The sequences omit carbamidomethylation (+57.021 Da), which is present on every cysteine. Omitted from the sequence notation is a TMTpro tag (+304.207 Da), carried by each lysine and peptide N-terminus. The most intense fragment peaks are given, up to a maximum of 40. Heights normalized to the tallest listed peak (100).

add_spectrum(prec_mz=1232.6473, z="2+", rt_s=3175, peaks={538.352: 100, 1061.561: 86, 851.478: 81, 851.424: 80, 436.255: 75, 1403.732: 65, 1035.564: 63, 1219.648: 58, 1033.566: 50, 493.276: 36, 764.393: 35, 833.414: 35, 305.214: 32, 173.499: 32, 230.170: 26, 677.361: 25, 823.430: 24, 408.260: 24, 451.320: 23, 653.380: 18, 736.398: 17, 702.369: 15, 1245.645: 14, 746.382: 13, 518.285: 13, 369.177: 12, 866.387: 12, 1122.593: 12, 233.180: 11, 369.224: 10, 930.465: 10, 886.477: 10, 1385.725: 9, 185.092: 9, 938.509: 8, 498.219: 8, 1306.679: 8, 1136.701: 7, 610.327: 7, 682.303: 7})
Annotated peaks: {"538.352": "y2", "1061.561": "b8", "851.478": "y5", "851.424": "b6", "436.255": "b1", "1403.732": "y11", "1035.564": "y7", "1219.648": "y9", "1033.566": "a8", "493.276": "b2", "764.393": "b5", "833.414": "b6-H2O", "305.214": "cleaved tag", "677.361": "b4", "823.430": "a6", "408.260": "a1", "451.320": "y1", "653.380": "y3", "736.398": "a5", "702.369": "y11++", "1245.645": "b10", "746.382": "b5-H2O", "369.177": "int PSPS", "1122.593": "y8", "930.465": "b7-H2O", "1385.725": "y11-H2O", "185.092": "int PS", "938.509": "y6", "498.219": "int PSPTD", "1306.679": "y10", "610.327": "y9++"}
Candidate peptides:
1) MGPSSSPIPSPSPSPTDSK - 99%
Modifications: only the fixed ones | Molecular formula: C94[13C]14H176N22[15N]4O36S | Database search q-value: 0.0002 | Protein: Protein kinase C gamma type (Prkcg, P63319) | Taxon: Rattus norvegicus | Neutral mass: 2463.280 Da | Residues the ladder does not order: P3-S4, P7-I8, P15-T16

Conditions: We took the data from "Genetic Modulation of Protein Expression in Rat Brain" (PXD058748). The material is from Rattus norvegicus. Proteolysis: trypsin. MS/MS on Orbitrap Fusion, fragmentation by HCD.